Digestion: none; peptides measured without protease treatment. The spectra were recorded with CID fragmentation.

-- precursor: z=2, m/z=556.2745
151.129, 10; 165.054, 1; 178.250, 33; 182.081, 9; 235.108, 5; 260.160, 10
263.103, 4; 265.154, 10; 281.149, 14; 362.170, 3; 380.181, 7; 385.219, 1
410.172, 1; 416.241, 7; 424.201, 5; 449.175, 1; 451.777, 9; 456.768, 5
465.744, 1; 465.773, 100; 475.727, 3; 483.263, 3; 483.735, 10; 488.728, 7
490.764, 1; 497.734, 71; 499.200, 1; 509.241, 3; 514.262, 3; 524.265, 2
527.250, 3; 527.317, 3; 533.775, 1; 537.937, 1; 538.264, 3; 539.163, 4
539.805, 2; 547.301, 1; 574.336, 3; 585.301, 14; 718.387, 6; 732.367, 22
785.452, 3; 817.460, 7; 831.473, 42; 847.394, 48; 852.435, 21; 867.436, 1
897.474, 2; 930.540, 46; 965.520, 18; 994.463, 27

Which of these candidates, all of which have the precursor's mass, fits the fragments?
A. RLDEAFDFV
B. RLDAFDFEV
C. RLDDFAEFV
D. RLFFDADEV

A, i.e. RLDEAFDFV.

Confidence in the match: 99%
Ions assigned: 497.734 (b(8)++), 847.394 (b(7)), 994.463 (b(8)), 732.367 (b(6)), 585.301 (b(5)), 265.154 (y(2)), 380.181 (y(3)), 488.728 (b(8)-H2O++), 424.201 (b(7)++), 527.250 (y(4)), 509.241 (y(4)-H2O), 362.170 (y(3)-H2O), 514.262 (b(4)), 385.219 (b(3)), 410.172 (internal-FDF)